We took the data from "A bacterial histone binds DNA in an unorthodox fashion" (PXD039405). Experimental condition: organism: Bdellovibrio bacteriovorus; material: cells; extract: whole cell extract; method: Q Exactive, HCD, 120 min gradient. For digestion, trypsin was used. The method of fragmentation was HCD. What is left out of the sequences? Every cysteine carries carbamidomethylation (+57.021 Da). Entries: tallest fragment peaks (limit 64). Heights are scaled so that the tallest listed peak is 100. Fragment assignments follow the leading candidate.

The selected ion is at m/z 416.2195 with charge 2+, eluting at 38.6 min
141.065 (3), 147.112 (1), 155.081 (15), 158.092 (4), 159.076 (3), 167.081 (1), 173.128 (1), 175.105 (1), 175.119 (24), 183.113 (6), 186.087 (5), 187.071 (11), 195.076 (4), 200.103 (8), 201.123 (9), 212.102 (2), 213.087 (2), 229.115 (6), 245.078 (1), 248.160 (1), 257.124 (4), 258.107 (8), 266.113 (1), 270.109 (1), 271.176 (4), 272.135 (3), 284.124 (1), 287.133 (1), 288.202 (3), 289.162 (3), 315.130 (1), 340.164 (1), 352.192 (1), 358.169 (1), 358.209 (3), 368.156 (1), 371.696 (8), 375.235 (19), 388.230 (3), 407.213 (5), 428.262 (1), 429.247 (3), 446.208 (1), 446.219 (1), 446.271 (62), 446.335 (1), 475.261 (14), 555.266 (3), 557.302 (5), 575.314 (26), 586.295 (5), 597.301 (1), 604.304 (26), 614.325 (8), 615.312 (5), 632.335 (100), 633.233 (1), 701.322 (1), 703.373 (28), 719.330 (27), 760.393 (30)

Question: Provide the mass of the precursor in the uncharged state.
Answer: From (m/z − 1.00728) × 2 we get 830.424 Da.

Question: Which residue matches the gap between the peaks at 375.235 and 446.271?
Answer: The gap equals 71.036 and corresponds to alanine (A), which has a residue mass of 71.037.

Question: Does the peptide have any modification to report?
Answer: No, there is none to report.

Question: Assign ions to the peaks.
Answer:
  175.12 y1 +R
  288.20 y2 +L
  375.24 y3 +S
  446.27 y4 +A
  575.31 y5 +E
  632.34 y6 +G
  703.37 y7 +A
  352.19 y7²⁺
  760.39 y8 +G
  200.10 b3 +AGA
  257.12 b4 +G
  158.09 y1-NH3
  271.18 y2-NH3
  358.21 y3-NH3
  428.26 y4-H2O
  429.25 y4-NH3
  557.30 y5-H2O
  614.33 y6-H2O
  615.31 y6-NH3
  371.70 y8-H2O²⁺
  368.16 b5-H2O
  407.21 prec-H2O²⁺
  141.07 internal AS-H2O
  159.08 internal AS
  173.13 internal SL-CO
  183.11 internal SL-H2O
  186.09 internal GAG
  187.07 internal GE
  201.12 internal SL
  258.11 internal AGE
  315.13 internal GAGE

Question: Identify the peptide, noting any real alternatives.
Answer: AGAGEASLR 99%

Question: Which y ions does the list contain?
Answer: y1, y2, y3, y4, y5, y6, y7 and y8.

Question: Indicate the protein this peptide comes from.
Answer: Uncharacterized protein (AZI87_09160, A0A161PUZ3, Bdellovibrio bacteriovorus), residues 398 to 406; the same sequence is also encoded elsewhere (other genes: 2).

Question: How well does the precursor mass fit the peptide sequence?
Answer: m/z calculated: 416.2196. Resulting error: -0.2 ppm.